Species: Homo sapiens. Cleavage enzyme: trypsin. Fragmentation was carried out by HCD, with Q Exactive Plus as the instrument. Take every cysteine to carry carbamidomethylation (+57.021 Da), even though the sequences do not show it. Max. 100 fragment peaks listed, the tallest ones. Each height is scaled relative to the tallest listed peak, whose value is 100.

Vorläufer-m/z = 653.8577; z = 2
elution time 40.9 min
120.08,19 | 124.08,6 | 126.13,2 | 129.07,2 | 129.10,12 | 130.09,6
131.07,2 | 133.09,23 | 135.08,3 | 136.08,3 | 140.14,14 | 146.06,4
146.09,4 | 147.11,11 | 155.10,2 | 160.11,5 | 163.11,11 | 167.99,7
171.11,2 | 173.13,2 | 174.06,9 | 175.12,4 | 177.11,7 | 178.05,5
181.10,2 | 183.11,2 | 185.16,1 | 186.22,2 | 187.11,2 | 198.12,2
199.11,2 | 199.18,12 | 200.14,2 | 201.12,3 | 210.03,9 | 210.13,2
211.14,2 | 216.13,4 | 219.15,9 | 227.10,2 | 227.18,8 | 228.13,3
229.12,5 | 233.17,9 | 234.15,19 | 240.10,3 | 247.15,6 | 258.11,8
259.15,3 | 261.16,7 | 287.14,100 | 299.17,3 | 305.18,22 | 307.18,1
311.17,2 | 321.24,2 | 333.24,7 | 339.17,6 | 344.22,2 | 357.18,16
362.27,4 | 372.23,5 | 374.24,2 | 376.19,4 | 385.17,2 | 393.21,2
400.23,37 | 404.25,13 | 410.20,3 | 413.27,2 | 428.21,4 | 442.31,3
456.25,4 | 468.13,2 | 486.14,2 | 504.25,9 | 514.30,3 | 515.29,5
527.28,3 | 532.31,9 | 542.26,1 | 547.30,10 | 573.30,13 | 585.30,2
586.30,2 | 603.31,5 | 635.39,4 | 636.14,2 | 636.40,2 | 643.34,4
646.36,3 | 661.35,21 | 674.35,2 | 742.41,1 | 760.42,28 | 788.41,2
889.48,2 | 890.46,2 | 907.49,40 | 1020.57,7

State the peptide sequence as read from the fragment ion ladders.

Precursor neutral mass is 1305.701 Da (m/z 653.8577, charge state 2+).

Reading the y ions from the C-terminus, with water plus a proton (19.018) as the start:
y1 147.11: +128.09 = K
y2 234.15: +87.04 = S
y3 305.18: +71.03 = A
y4 404.25: +99.07 = V
y5 532.31: +128.06 = Q
y6 661.35: +129.04 = E
y7 760.42: +99.07 = V
y8 907.49: +147.07 = F
y9 1020.57: +113.08 = L/I
From the last y ion up to MH+: 286.14 = a gap (residues unknown)

Starting from a proton (1.007), the b series reads from the N-terminus:
b1 174.06: +173.05 = M with the terminal +42.01
b2 287.14: +113.08 = L/I
b3 400.23: +113.09 = L/I
b4 547.30: +147.07 = F
b5 646.36: +99.06 = V

Matched peptide: [+42.0106]-MLLFVEQVASK. Calculated mass: 1305.700 Da. Caveat: nothing in these steps tells L from I.

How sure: 99%
Fragment ions: 147.11 is y1, 234.15 is y2, 305.18 is y3, 404.25 is y4, 532.31 is y5, 661.35 is y6, 760.42 is y7, 907.49 is y8, 1020.57 is y9, 174.06 is b1, 287.14 is b2, 400.23 is b3, 547.30 is b4, 646.36 is b5, 129.10 is y1-18, 130.09 is y1-17, 216.13 is y2-18, 514.30 is y5-18, 515.29 is y5-17, 643.34 is y6-18, 742.41 is y7-18, 889.48 is y8-18, 890.46 is y8-17, 146.06 is a1, 259.15 is a2, 372.23 is a3, 171.11 is VA internal, 199.18 is LL-28 internal, 200.14 is QV-28 internal, 201.12 is VE-28 internal, 219.15 is FV-28 internal, 227.18 is LL internal, 228.13 is QV internal, 229.12 is VE internal, 233.17 is LF-28 internal, 240.10 is EQ-18 internal, 247.15 is FV internal, 258.11 is EQ internal, 261.16 is LF internal, 299.17 is QVA internal, 339.17 is VEQ-18 internal, 357.18 is VEQ internal, 374.24 is LLF internal, 376.19 is FVE internal, 456.25 is VEQV internal, 504.25 is FVEQ internal, 120.08 is immonium F